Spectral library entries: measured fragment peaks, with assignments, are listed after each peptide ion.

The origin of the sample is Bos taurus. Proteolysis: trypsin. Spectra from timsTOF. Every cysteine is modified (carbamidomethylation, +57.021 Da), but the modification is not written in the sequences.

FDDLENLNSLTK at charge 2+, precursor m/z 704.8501
- [243.131, 11] (LE internal)
- [248.157, 11] (y2)
- [365.789, 11]
- [378.130, 69] (b3)
- [449.278, 17]
- [452.652, 11]
- [456.724, 11]
- [463.213, 20]
- [478.219, 11]
- [511.666, 11]
- [521.622, 11]
- [525.654, 10]
- [542.236, 12]
- [553.284, 11]
- [556.236, 12]
- [558.644, 52]
- [560.645, 23]
- [562.319, 27] (y5)
- [575.749, 11]
- [619.270, 15]
- [640.325, 12]
- [660.295, 11]
- [660.316, 11]
- [672.339, 17]
- [675.401, 20] (y6)
- [687.378, 11]
- [694.333, 23]
- [749.926, 10]
- [789.446, 100] (y7)
- [900.472, 34] (y8-H2O)
- [918.486, 60] (y8)
- [919.511, 13]
- [956.448, 14]
- [962.422, 11]
- [979.388, 15]
- [1031.562, 18] (y9)
- [1146.580, 13] (y10)
- [1147.596, 16]
- [1149.609, 19]
- [1182.535, 16]
Probability: 99%